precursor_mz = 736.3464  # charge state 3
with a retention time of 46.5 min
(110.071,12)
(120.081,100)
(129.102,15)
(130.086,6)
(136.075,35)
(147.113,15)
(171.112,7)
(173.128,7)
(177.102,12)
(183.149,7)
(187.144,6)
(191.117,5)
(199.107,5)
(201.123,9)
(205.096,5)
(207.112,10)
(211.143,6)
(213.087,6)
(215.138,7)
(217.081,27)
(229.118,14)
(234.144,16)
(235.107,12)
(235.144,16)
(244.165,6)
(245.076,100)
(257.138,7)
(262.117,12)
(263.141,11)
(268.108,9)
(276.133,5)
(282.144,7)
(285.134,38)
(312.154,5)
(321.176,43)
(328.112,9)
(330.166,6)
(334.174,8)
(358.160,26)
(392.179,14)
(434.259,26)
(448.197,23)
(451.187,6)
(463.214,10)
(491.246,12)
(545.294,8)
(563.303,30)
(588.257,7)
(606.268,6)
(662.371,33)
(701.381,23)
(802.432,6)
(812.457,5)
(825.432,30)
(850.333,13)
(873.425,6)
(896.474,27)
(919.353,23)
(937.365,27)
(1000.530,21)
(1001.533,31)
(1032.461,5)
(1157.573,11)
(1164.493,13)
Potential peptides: {"FHYGTEDSLGGFAYVEISSK": "99%"}
Modified residues: none
Monoisotopic mass: 2206.0219 Da
Precursor mass error: -2.0 ppm
Intensity explained: 80%
Neutral mass: 2206.017 Da
Residues the ladder does not order: F1-H2, G4-T5, E6-D7
Peak labels:
mz,ion
110.071,Imm-H
120.081,Imm-F
129.102,y1-18
130.086,y1-17
136.075,Imm-Y
147.113,y1
171.112,LG internal
173.128,SL-28 internal
177.102,GF-28 internal
201.123,SL internal
205.096,GF internal
207.112,AY-28 internal
217.081,ED-28 internal
229.118,VE internal
234.144,y2
235.107,AY internal
235.144,YV-28 internal
245.076,ED internal
257.138,a2
262.117,GGF internal
263.141,YV internal
276.133,GFA internal
285.134,b2
312.154,EIS-18 internal
321.176,y3
330.166,EIS internal
334.174,AYV internal
392.179,YVE internal
434.259,y4
448.197,b3
463.214,AYVE internal
545.294,y5-18
563.303,y5
588.257,b5-18
606.268,b5
662.371,y6
825.432,y7
850.333,b7
896.474,y8
919.353,b8-18
937.365,b8
1157.573,y11
1164.493,b11

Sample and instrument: The sample: run type: standard. How were the ions fragmented? By HCD. Material: synthetic peptides.